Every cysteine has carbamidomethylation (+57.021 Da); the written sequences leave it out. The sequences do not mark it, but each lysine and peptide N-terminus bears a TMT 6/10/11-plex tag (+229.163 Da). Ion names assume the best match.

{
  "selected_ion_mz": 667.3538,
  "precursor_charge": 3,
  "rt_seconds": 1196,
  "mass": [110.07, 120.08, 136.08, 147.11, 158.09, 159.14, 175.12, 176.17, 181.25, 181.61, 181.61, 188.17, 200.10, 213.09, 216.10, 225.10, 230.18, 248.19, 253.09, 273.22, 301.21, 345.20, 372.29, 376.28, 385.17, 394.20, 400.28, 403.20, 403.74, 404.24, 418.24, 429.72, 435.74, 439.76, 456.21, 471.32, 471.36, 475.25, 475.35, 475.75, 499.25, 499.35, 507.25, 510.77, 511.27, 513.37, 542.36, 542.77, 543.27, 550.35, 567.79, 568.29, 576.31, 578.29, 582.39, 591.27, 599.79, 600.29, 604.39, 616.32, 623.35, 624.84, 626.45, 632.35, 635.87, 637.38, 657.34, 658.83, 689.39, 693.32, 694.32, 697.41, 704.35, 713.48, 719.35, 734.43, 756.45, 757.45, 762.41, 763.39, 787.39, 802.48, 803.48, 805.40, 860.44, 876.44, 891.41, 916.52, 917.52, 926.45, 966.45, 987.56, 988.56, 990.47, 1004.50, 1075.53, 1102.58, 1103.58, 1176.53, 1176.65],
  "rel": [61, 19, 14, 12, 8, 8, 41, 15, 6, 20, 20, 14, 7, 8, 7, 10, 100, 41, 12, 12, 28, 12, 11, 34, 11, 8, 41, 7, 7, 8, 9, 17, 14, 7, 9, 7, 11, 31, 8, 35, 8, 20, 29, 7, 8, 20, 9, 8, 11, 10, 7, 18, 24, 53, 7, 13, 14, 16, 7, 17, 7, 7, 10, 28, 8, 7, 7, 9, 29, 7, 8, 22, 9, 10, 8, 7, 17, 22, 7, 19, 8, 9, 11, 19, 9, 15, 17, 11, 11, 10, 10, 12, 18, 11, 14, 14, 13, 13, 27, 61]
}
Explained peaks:
mz,ion
175.12,y1
576.31,y5
689.39,y6
345.20,y6²⁺
802.48,y7
916.52,y8
987.56,y9
1102.58,y10
301.21,b1
400.28,b2
499.35,b3
507.25,b7²⁺
542.77,b8²⁺
599.79,b9²⁺
158.09,y1-NH3
543.27,y10-NH3²⁺
697.41,b5-CH4SO
591.27,b9-NH3²⁺
704.35,b11-NH3²⁺
372.29,a2
471.36,a3
110.07,imm. H
600.29,b9²⁺ iso1
917.52,y8 iso1
1103.58,y10 iso1
Proposed peptide: AVVM(+15.99)DHDANIISVSQR - 0.98
Formula: C81[13C]4H143N24[15N]O28S
Calculated monoisotopic mass: 1999.0360 Da
Precursor mass error: +1.8 ppm
Explained intensity: 30%
Protein: Glycerol kinase (glpK, P0A6F4)
Location: 19-34
Protein's organism: Escherichia coli
Neutral mass: 1999.040 Da
Stretches of unproven order: M4-H6, S12-Q15

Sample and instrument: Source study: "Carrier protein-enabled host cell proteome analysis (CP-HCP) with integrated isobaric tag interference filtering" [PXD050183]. Organism of origin: Escherichia coli. Recorded for this sample: strain: DH5-alpha; material: cell lysate digest; medium: LB broth. The peptides come from proteins digested with trypsin. Acquisition: HCD on Orbitrap Fusion.